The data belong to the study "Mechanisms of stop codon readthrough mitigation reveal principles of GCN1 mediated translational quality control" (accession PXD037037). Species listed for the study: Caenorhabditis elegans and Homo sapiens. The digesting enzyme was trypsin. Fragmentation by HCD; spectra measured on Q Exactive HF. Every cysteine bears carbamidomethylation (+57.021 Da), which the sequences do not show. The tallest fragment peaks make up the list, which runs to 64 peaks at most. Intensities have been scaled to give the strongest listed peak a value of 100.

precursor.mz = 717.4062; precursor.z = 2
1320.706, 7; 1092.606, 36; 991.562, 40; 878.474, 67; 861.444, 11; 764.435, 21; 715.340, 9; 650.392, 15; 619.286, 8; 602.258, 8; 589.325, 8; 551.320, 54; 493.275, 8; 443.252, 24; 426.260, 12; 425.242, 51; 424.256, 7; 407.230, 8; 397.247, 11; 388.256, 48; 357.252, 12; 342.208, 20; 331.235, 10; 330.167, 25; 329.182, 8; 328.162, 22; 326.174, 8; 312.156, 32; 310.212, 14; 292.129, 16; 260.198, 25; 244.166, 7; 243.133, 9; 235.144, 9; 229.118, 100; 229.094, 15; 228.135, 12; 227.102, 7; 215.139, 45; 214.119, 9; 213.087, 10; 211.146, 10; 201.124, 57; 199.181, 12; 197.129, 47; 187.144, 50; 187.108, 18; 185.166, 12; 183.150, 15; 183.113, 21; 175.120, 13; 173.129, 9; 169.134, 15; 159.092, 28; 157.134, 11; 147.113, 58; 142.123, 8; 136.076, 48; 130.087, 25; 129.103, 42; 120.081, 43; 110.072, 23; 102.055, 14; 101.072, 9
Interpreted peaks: y_1 = 147.113; y_2 = 260.198; y_3 = 331.235; y_4 = 388.256; y_5 = 551.320; y_6 = 650.392; y_7 = 764.435; y_8 = 878.474; y_9 = 991.562; y_10 = 1092.606; y_12 = 1320.706; b_2 = 229.118; b_3 = 342.208; b_4 = 443.252; y_1-18 = 129.103; y_1-17 = 130.087; y_8-17 = 861.444; b_4-18 = 425.242; a_2 = 201.124; internal LT-28 = 187.144; internal LT-18 = 197.129; internal NV = 214.119; internal LT = 215.139; internal IN = 228.135; internal NN = 229.094; internal YGA = 292.129; internal DLT-18 = 312.156; internal NNV = 328.162; internal TIN = 329.182; internal DLT = 330.167; immonium Y = 136.076
First choice: LDLTINNVYGAIK
Confidence: 99%
Modified residues: none
Formula: C65H108N16O20
Explained intensity: 71%
Protein: Putative UDP-glucuronosyltransferase ugt-60 (ugt-60, P34317)
Taxon: Caenorhabditis elegans
Neutral mass: 1432.798 Da
Residues the ladder does not order: none